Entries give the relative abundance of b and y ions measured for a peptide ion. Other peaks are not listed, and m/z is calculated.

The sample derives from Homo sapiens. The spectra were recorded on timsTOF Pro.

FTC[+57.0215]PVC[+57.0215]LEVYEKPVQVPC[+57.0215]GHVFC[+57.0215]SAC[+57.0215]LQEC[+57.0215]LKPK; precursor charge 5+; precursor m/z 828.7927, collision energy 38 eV
244.166 : 185 "y2"
323.191 : 564 "y5^2"
372.261 : 731 "y3"
409.154 : 555 "b3"
451.742 : 490 "y7^2"
485.345 : 324 "y4"
605.275 : 259 "b5"
623.818 : 759 "y10^2"
645.375 : 694 "y5"
747.349 : 999 "y12^2"
774.418 : 777 "y6"
820.883 : 611 "y13^2"
902.476 : 583 "y7"
967.458 : 546 "y16^2"
1015.560 : 351 "y8"
1095.999 : 777 "y18^2"
1145.534 : 684 "y19^2"
1175.591 : 222 "y9"
1201.061 : 472 "b20^2"
1246.628 : 268 "y10"
1307.624 : 583 "y22^2"
1493.691 : 231 "y12"

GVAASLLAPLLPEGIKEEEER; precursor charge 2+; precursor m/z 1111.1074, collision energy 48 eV
499.287 : 125 "b6"
612.372 : 488 "b7"
683.409 : 999 "b8"
780.461 : 545 "b9"
819.384 : 238 "y6"
893.545 : 295 "b10"
932.468 : 613 "y7"
989.490 : 465 "y8"
1118.532 : 908 "y9"
1215.585 : 272 "y10"
1538.806 : 170 "y13"

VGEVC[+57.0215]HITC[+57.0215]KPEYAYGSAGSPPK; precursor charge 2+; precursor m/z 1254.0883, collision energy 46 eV
341.218 : 347 "y3"
385.208 : 999 "b4"
428.250 : 751 "y4"
485.272 : 561 "y5"
556.309 : 206 "y6"
643.341 : 83 "y7"
682.298 : 429 "b6"
700.362 : 363 "y8"
795.382 : 223 "b7"
863.426 : 289 "y9"
896.429 : 239 "b8"
1056.460 : 413 "b9"
1097.526 : 371 "y11"
1184.555 : 347 "b10"
1323.622 : 165 "y13"

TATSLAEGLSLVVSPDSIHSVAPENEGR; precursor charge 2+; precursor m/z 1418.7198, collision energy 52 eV
545.293 : 525 "b6"
674.336 : 897 "b7"
701.321 : 999 "y6"
772.358 : 397 "y7"
844.441 : 704 "b9"
931.473 : 589 "b10"
958.459 : 423 "y9"
1242.694 : 948 "b13"
1594.746 : 512 "y15"
1693.814 : 730 "y16"

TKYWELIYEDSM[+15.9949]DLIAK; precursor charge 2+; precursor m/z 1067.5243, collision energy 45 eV
444.318 : 540 "y4"
579.293 : 770 "b4"
708.335 : 432 "b5"
793.412 : 580 "y7"
821.419 : 823 "b6"
908.439 : 310 "y8"
1037.482 : 526 "y9"
1200.545 : 675 "y10"
1226.609 : 135 "b9"
1313.629 : 513 "y11"
1428.668 : 999 "b11"
1690.730 : 149 "b13"

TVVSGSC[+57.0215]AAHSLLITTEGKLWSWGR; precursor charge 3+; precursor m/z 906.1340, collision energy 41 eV
300.192 : 489 "b3"
387.224 : 663 "b4"
418.220 : 430 "y3"
444.245 : 328 "b5"
495.269 : 605 "y8^2"
505.252 : 306 "y4"
529.240 : 160 "b11^2"
531.277 : 306 "b6"
559.791 : 430 "y9^2"
585.782 : 503 "b12^2"
610.315 : 620 "y10^2"
660.838 : 102 "y11^2"
691.308 : 204 "b7"
691.331 : 321 "y5"
698.866 : 539 "b14^2"
717.380 : 365 "y12^2"
749.390 : 678 "b15^2"
804.415 : 467 "y6"
830.464 : 737 "y14^2"
833.382 : 299 "b9"
873.981 : 379 "y15^2"
932.510 : 547 "y7"
942.510 : 489 "y16^2"
989.532 : 853 "y8"
1013.536 : 744 "b20^2"
1013.547 : 569 "y18^2"
1057.473 : 241 "b11"
1093.562 : 460 "y19^2"
1118.574 : 248 "y9"
1137.078 : 306 "y20^2"
1165.589 : 547 "y21^2"
1170.557 : 153 "b12"
1209.105 : 744 "y22^2"
1219.622 : 211 "y10"
1258.639 : 999 "y23^2"
1283.641 : 73 "b13"
1320.670 : 262 "y11"

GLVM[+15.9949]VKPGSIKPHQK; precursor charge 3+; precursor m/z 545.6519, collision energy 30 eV
270.181 : 200 "b3"
275.171 : 86 "y2"
319.193 : 344 "y5^2"
371.220 : 145 "b7^2"
412.230 : 279 "y3"
417.217 : 34 "b4"
447.761 : 248 "y8^2"
496.288 : 758 "y9^2"
509.283 : 351 "y4"
516.285 : 214 "b5"
560.335 : 999 "y10^2"
563.836 : 172 "b11^2"
609.870 : 148 "y11^2"
637.378 : 441 "y5"
644.380 : 224 "b6"
680.892 : 238 "b13^2"
683.387 : 203 "y12^2"
732.921 : 655 "y13^2"
750.462 : 251 "y6"
837.494 : 145 "y7"
885.486 : 103 "b9"
894.516 : 203 "y8"
991.568 : 513 "y9"
1119.663 : 152 "y10"

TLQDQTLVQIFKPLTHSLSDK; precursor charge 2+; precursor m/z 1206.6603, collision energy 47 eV
462.256 : 518 "y4"
549.288 : 505 "y5"
586.283 : 999 "b5"
687.331 : 590 "b6"
787.394 : 674 "y7"
800.415 : 879 "b7"
899.483 : 481 "b8"
900.479 : 626 "y8"
997.531 : 385 "y9"
1140.626 : 132 "b10"
1272.695 : 481 "y11"
1385.779 : 169 "y12"

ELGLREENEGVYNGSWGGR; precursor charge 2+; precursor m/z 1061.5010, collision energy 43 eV
569.341 : 150 "b5"
619.295 : 712 "y6"
698.383 : 424 "b6"
1052.491 : 999 "y10"
1295.576 : 452 "y12"

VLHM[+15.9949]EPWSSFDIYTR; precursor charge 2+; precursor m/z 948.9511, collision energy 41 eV
350.219 : 982 "b3"
552.314 : 999 "y4"
626.297 : 711 "b5"
667.341 : 576 "y5"
988.473 : 694 "y8"
1271.605 : 593 "y10"

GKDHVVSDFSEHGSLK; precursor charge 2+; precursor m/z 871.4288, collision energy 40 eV
260.197 : 374 "y2"
301.151 : 406 "b3"
404.250 : 235 "y4"
438.210 : 894 "b4"
537.278 : 999 "b5"
541.309 : 690 "y5"
636.346 : 747 "b6"
723.378 : 317 "b7"
757.384 : 447 "y7"
838.405 : 219 "b8"
904.452 : 187 "y8"
985.474 : 309 "b9"
1019.479 : 309 "y9"
1072.506 : 317 "b10"
1106.511 : 187 "y10"
1338.607 : 536 "b12"

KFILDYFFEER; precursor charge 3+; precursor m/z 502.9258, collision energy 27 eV
276.171 : 169 "b2"
290.640 : 307 "y4^2"
304.162 : 160 "y2"
309.186 : 148 "b5^2"
364.174 : 123 "y5^2"
389.255 : 160 "b3"
433.204 : 283 "y3"
445.706 : 201 "y6^2"
502.339 : 174 "b4"
580.273 : 999 "y4"
617.366 : 176 "b5"
727.341 : 106 "y5"
780.429 : 165 "b6"
890.404 : 60 "y6"
927.497 : 17 "b7"
1005.431 : 84 "y7"